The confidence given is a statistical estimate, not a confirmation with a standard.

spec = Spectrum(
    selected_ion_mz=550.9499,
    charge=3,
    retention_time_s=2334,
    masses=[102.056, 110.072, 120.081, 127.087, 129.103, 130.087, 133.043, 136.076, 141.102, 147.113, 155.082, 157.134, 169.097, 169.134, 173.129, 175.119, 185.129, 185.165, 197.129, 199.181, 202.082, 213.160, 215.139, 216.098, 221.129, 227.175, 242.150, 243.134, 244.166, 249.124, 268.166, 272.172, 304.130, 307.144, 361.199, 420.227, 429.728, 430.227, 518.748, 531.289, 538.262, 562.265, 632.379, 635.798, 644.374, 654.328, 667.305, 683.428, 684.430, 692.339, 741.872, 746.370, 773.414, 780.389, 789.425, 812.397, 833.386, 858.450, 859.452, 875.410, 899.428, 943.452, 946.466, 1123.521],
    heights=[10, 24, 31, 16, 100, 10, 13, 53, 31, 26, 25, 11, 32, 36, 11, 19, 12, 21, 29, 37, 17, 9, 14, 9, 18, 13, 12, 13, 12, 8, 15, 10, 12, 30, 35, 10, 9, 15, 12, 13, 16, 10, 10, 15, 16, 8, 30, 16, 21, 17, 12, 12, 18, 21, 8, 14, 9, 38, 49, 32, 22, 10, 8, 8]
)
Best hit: APVIFSHSSAYALC[Carbamidomethyl]K, probability 0.99
Share of listed intensity explained: 39%
Backbone bonds with an ion: 11 of 14
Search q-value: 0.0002
From protein: Dipeptidase (LOC116300606, A0A6P8IF70)
Position in protein: 233-247
Neutral mass: 1649.828 Da
Residues whose order the peaks leave open: A1-P2, S9-A10, Y11-A12
Fragment ions: 147.113 y1+, 307.144 y2+, 420.227 y3+, 654.328 y5+, 812.397 y7+, 899.428 y8+, 518.748 y9++, 1123.521 y10+, 562.265 y10++, 635.798 y11++, 692.339 y12++, 741.872 y13++, 169.097 b2+, 268.166 b3+, 129.103 y1-H2O+, 130.087 y1-NH3+, 141.102 a2+, 110.072 Imm-H, 120.081 Imm-F, 133.043 Imm-C(cam), 136.076 Imm-Y

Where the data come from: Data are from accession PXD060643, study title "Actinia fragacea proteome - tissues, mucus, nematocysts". Organism(s): Actinia fragacea. Recorded for this sample: extract: SDT buffer protein extract, trypsin digest. The proteins were cleaved with trypsin. Data were collected with HCD fragmentation on Q Exactive HF.